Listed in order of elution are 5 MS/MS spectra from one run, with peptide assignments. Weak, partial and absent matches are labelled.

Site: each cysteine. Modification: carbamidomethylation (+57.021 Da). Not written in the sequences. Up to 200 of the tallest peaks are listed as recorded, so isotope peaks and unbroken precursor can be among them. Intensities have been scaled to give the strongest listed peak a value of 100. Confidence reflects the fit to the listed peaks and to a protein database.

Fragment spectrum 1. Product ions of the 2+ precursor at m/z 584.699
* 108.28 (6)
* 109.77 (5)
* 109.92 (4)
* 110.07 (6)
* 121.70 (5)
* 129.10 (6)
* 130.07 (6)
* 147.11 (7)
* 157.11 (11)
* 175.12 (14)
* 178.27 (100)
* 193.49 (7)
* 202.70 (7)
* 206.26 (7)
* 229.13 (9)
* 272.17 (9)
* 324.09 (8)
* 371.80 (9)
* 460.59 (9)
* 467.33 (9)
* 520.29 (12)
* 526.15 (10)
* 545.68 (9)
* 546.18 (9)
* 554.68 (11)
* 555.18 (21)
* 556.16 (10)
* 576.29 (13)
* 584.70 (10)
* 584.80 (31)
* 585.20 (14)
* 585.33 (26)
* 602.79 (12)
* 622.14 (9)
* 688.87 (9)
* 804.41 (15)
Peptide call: no confident match
Measured neutral mass: 1167.383 Da

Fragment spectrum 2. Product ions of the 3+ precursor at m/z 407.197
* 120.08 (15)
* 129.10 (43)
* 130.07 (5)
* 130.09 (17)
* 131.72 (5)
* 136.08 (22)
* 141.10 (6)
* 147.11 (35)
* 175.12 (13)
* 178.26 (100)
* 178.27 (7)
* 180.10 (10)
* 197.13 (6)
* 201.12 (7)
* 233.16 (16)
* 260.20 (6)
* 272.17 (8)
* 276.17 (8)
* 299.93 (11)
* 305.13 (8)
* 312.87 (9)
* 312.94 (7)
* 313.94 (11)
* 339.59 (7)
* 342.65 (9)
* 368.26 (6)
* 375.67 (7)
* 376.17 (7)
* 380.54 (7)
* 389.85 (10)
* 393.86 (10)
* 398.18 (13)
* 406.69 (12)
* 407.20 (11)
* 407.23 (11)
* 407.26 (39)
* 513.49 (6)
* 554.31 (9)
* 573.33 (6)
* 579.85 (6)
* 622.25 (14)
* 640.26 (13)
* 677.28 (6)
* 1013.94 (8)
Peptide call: not identified
Measured neutral mass: 1218.569 Da

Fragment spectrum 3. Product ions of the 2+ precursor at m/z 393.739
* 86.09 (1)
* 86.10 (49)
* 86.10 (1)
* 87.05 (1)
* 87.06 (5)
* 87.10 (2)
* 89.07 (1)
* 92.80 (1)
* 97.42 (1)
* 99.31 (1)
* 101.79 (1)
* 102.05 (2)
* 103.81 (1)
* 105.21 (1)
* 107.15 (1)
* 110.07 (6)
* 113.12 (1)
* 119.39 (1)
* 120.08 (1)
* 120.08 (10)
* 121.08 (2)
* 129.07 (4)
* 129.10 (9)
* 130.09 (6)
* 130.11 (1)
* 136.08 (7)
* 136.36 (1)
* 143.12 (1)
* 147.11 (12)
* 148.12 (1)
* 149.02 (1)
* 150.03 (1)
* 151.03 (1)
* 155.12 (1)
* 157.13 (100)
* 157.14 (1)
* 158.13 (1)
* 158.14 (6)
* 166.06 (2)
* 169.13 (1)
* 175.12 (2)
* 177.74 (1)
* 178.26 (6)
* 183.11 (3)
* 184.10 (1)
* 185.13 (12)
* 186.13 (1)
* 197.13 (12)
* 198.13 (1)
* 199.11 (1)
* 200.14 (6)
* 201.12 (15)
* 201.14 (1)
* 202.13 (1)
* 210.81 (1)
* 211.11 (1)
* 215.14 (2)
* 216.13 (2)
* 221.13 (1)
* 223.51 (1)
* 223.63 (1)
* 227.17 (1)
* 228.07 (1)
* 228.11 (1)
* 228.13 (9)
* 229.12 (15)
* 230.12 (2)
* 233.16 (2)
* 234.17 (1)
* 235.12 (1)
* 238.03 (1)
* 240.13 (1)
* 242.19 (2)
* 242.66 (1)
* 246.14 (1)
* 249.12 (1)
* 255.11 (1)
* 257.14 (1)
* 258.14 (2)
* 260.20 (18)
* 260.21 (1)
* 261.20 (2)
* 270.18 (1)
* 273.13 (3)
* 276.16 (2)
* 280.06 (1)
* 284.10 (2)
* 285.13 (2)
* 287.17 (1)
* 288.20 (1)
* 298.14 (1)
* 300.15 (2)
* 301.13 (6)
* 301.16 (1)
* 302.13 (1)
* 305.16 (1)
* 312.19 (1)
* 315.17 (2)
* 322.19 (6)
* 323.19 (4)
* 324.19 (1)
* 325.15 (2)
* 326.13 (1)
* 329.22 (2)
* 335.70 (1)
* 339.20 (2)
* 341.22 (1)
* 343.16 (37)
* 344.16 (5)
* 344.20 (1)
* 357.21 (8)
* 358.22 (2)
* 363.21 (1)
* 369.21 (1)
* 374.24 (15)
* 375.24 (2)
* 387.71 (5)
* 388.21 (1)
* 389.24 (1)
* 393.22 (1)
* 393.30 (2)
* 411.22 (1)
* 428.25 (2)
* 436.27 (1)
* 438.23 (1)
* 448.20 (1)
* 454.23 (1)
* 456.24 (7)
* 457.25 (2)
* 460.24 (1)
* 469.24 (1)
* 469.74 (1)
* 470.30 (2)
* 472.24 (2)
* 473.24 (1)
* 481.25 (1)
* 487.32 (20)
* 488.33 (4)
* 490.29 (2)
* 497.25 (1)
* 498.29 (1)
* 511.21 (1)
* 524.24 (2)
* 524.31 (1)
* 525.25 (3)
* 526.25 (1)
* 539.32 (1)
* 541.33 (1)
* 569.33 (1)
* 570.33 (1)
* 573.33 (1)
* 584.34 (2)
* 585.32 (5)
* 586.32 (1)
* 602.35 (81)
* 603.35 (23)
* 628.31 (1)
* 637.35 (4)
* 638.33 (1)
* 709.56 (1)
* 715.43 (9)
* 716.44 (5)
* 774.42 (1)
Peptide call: ALDLNLK (uncertain, 60%) or ALDINIK (outside chance, 30%)
These differ only by I and L, which have the same mass.
Measured neutral mass: 785.463 Da
Matched peaks for the leading candidate: 86.10 Imm-L/I, 87.06 Imm-N, 129.10 y_1-H2O, 130.09 y_1-NH3, 130.11 y_1-H2O isotope, 147.11 y_1, 148.12 y_1 isotope, 157.13 a_2, 158.14 a_2 isotope, 185.13 b_2, 186.13 b_2 isotope, 200.14 int. LN-CO, 201.12 int. LD-CO, 201.14 int. LN-CO isotope, 202.13 int. LD-CO isotope, 228.13 int. LN, 229.12 int. LD, 230.12 int. LD isotope, 242.19 y_2-H2O, 260.20 y_2, 261.20 y_2 isotope, 300.15 b_3, 301.16 b_3 isotope, 341.22 int. LNL, 343.16 int. DLN, 344.16 int. DLN isotope, 357.21 y_3-NH3, 358.22 y_3-NH3 isotope, 374.24 y_3, 375.24 y_3 isotope, 456.24 int. LDLN, 457.25 int. LDLN isotope, 470.30 y_4-NH3, 487.32 y_4, 488.33 y_4 isotope, 584.34 y_5-H2O, 585.32 y_5-NH3, 586.32 y_5-NH3 isotope, 602.35 y_5, 603.35 y_5 isotope, 715.43 y_6, 716.44 y_6 isotope

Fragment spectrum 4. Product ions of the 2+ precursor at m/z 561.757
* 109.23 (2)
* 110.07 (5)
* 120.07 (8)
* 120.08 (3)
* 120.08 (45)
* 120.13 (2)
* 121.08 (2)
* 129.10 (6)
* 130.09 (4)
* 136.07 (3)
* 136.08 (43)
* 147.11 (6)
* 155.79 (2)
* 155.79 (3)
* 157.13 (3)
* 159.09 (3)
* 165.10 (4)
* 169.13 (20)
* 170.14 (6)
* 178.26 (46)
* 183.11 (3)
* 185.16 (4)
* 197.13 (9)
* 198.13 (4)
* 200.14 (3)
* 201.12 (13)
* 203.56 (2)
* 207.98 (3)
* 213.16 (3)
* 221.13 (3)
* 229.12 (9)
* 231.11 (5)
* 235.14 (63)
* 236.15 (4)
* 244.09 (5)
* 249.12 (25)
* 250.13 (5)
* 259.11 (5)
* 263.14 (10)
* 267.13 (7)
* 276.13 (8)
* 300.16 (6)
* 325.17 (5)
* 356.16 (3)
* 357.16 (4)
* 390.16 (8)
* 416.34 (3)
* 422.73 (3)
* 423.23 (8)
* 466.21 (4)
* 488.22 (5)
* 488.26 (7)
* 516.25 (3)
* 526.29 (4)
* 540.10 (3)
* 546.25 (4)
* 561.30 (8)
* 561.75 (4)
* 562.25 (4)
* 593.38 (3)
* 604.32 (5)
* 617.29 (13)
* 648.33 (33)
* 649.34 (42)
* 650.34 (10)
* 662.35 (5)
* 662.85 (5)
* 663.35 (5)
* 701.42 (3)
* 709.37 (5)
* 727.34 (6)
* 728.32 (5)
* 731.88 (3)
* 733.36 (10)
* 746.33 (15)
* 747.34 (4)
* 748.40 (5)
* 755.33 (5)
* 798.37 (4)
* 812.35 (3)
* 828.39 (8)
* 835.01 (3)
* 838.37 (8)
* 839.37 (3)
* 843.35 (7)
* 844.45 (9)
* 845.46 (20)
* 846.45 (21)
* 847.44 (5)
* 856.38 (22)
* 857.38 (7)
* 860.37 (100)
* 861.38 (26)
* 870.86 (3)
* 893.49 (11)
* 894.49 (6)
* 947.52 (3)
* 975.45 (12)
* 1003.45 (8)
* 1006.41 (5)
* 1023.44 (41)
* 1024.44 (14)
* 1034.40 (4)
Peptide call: no peptide assigned
Measured neutral mass: 1121.499 Da

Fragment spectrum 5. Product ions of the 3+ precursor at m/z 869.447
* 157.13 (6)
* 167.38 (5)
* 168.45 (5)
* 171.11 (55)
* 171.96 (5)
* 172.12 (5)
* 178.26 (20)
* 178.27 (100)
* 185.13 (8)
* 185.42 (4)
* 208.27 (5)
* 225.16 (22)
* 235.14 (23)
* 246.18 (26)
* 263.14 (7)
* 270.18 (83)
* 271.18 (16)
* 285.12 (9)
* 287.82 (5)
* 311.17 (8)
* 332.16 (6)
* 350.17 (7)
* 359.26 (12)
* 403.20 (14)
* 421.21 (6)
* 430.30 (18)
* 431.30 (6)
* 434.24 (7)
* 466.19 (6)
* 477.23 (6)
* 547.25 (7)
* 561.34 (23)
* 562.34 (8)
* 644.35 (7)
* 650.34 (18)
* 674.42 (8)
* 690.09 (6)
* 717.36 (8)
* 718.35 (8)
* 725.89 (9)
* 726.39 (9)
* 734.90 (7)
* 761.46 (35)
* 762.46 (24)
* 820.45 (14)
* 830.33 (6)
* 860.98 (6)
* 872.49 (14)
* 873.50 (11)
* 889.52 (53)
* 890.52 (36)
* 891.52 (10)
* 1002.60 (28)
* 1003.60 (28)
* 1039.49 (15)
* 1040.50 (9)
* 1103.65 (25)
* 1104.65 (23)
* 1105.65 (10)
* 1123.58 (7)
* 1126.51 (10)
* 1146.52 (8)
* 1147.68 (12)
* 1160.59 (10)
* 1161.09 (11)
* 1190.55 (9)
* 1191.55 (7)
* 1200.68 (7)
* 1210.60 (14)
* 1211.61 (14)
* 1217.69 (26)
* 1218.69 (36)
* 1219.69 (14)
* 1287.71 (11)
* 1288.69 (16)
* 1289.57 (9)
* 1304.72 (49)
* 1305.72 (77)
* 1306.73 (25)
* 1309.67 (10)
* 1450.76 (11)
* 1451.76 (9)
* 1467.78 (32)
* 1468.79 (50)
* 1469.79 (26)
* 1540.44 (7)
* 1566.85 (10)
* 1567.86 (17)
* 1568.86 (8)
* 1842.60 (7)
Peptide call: unidentified
Measured neutral mass: 2605.319 Da
Part of the spectrum fits: AVVYSNTIQSIMAIVK (2+), giving 171.11 b_2, 246.18 y_2, 270.18 b_3, 359.26 y_3, 430.30 y_4, 561.34 y_5, 674.42 y_6, 761.46 y_7, 889.52 y_8, 1002.60 y_9, 1103.65 y_10, 1217.69 y_11, 1304.72 y_12, 1467.78 y_13, 1566.85 y_14

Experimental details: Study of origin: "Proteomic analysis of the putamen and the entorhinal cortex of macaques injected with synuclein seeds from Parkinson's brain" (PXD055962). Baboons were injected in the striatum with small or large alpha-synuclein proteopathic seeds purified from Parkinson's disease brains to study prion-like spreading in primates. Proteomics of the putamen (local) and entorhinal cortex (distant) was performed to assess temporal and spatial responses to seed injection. Recorded for this sample: organism: Papio (baboon). Enzymatic digestion was performed using trypsin. Fragmentation: HCD; instrument: Orbitrap Fusion Lumos.